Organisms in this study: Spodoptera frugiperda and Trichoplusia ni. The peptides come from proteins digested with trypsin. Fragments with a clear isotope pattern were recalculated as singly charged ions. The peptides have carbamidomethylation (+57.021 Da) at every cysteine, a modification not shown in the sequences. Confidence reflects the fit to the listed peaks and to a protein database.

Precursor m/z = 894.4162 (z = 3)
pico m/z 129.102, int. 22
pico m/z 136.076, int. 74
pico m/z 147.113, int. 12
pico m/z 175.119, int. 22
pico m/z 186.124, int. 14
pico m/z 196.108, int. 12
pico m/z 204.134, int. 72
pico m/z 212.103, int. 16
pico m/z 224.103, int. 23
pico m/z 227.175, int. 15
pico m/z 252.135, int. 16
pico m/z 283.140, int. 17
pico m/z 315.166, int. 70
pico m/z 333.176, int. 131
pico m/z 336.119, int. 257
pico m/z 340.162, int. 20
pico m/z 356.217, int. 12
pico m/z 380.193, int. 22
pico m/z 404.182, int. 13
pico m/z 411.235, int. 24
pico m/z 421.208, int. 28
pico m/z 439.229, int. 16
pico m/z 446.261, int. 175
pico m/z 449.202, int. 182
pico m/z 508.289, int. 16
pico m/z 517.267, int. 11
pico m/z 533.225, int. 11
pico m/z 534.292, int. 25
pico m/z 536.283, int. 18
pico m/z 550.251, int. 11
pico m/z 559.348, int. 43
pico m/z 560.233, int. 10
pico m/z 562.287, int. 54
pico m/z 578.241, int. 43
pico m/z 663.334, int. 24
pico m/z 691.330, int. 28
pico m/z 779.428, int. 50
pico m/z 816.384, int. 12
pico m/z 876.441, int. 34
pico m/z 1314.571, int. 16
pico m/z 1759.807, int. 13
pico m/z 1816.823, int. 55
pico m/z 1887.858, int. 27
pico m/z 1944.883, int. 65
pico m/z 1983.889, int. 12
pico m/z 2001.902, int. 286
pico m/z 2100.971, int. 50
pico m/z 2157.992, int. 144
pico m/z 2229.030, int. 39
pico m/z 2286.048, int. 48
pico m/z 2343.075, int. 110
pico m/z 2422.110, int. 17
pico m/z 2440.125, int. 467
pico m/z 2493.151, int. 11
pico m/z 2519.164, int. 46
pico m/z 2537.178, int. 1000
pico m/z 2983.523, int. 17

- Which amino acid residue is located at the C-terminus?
  R, that is, arginine.

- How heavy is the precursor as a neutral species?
  Applying (m/z − 1.00728) × 3 yields 2680.227 Da.

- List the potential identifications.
    GSPPGGAGVGGAGGAGATAPIREEEEGCGR - 0.99

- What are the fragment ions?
  y1: 175.119
int. PGG: 212.103
b3-H2O: 224.103
int. PPG: 252.135
int. PGGA: 283.140
int. PGGAG: 340.162
int. PPGGA: 380.193
int. PGGAGV: 439.229
y11-NH3: 1314.571
y17: 1759.807
y18: 1816.823
y19: 1887.858
y20: 1944.883
y21-H2O: 1983.889
y21: 2001.902
y22: 2100.971
y23: 2157.992
y24: 2229.030
y25: 2286.048
y26: 2343.075
y27-H2O: 2422.110
y27: 2440.125
y28-H2O: 2519.164
y28: 2537.178

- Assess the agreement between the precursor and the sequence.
  The deviation from the calculated m/z of 894.4159 is +0.3 ppm.